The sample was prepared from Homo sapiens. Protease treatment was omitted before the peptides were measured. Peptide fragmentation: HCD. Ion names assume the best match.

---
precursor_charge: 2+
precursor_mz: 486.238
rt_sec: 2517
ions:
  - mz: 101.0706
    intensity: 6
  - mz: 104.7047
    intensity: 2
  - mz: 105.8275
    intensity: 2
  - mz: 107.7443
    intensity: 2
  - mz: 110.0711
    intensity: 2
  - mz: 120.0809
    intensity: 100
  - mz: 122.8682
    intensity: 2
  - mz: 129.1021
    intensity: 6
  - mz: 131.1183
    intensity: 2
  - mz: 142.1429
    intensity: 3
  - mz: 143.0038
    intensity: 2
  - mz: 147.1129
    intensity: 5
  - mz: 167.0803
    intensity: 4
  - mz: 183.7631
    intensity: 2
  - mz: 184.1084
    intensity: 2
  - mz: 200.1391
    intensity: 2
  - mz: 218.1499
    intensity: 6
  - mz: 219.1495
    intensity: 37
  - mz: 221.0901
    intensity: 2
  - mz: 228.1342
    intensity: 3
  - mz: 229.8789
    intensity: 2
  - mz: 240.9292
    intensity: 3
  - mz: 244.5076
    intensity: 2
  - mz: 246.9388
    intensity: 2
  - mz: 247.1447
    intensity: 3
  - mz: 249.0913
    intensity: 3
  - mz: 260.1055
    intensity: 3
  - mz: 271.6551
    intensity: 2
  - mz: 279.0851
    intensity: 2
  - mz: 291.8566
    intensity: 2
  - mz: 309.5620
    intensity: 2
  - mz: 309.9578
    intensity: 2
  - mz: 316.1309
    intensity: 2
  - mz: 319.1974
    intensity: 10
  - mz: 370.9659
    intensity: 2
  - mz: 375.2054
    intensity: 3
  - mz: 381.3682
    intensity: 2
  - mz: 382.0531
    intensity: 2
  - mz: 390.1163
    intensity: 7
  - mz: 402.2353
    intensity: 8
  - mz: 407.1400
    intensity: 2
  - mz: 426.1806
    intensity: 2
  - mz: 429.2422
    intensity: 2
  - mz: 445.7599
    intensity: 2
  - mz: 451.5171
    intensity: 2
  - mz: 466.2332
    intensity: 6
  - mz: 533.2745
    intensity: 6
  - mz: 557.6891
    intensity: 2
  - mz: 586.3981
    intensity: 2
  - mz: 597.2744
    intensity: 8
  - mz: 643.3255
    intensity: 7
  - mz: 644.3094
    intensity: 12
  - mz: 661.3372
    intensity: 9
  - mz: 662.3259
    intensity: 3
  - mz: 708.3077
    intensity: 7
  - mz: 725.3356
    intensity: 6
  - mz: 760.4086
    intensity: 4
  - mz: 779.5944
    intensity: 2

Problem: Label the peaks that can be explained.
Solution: y1 +K = 147.1129 | y2 +A = 218.1499 | y3 +T = 319.1974 | y4 +M(+15.99) = 466.2332 | y5 +M = 597.2744 | y6 +Q = 725.3356 | b2 +FV = 247.1447 | b3 +Q = 375.2054 | y1-H2O = 129.1021 | y2-H2O = 200.1391 | y4-CH4SO = 402.2353 | y5-CH4SO = 533.2745 | y6-CH4SO = 661.3372 | y6-NH3 = 708.3077 | a2 = 219.1495 | internal VQ = 228.1342 | internal M(+15.99)T = 249.0913 | internal QM = 260.1055 | internal MM(+15.99) = 279.0851 | internal QMM(+15.99) = 407.1400 | immonium Q = 101.0706 | immonium F = 120.0809

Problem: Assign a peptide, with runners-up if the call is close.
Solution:
1) FVQMM(+15.99)TAK [0.95]

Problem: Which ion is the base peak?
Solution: That's immonium F at m/z 120.0809, in other words the immonium ion of phenylalanine.